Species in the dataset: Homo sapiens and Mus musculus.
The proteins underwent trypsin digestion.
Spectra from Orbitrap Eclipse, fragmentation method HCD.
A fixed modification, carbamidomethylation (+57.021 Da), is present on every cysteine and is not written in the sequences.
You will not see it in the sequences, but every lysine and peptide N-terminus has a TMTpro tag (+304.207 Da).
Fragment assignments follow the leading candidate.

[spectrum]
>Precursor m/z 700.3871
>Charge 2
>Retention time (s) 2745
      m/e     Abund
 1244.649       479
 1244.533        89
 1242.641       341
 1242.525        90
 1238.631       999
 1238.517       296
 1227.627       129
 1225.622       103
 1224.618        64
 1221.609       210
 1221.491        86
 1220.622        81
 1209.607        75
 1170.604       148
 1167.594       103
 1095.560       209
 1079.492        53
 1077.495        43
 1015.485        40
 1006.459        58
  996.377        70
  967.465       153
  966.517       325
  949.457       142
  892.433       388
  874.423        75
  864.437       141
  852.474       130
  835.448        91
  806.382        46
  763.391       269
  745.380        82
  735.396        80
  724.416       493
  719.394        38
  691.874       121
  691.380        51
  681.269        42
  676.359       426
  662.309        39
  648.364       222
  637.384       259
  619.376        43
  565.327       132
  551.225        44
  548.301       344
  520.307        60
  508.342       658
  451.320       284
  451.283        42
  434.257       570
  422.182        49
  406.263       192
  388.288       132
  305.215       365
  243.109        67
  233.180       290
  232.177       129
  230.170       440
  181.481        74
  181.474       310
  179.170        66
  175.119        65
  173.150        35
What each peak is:
451.320	y1 +K
508.342	y2 +G
637.384	y3 +E
724.416	y4 +S
852.474	y5 +Q
966.517	y6 +N
434.257	b1 +E
548.301	b2 +N
676.359	b3 +Q
763.391	b4 +S
892.433	b5 +E
949.457	b6 +G
619.376	y3-H2O
835.448	y5-NH3
745.380	b4-H2O
874.423	b5-H2O
406.263	a1
520.307	a2
648.364	a3
735.396	a4
864.437	a5
691.380	prec-H2O++
691.874	prec-NH3++
243.109	NQ internal
305.215	intact tag
Peptide: ENQSEGK
P(correct): 0.99
Theoretical neutral mass: 1398.7600 Da | Precursor error: -0.3 ppm | Share of listed intensity explained: 50% | Backbone bonds with an ion: 6 of 6 | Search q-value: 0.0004 | Neutral mass: 1398.760 Da | Residues the ladder does not order: none